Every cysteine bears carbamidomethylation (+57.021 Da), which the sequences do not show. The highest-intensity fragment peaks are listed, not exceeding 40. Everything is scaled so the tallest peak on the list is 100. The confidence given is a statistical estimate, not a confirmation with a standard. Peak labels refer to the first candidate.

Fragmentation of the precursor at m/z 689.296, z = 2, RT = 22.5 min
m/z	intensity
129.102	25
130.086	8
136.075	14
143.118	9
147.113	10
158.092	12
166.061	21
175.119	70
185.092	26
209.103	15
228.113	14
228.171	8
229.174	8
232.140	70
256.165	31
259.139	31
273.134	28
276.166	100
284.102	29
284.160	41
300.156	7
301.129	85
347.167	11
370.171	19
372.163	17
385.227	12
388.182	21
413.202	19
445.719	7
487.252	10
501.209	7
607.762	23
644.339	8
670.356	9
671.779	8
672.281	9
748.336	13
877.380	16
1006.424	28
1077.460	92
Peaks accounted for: y1 +R at 175.119 | y2 +G at 232.140 | y3 +N(deam) at 347.167 | y6 +IQC at 748.336 | y7 +E at 877.380 | y8 +E at 1006.424 | y9 +A at 1077.460 | y10 2+ +H at 607.762 | b2 +YH at 301.129 | b3 +A at 372.163 | b4 +E at 501.209 | y1-NH3 at 158.092 | a2 at 273.134 | int. HA at 209.103 | immonium Y at 136.075
Assignment: YHAEEIQCN(deam)GR
ID confidence: 0.99
Matched intensity: 51% | Protein's organism: Homo sapiens | Stretches of unproven order: I6-C8

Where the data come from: The biological material was derived from Homo sapiens. Peptides were fragmented with HCD.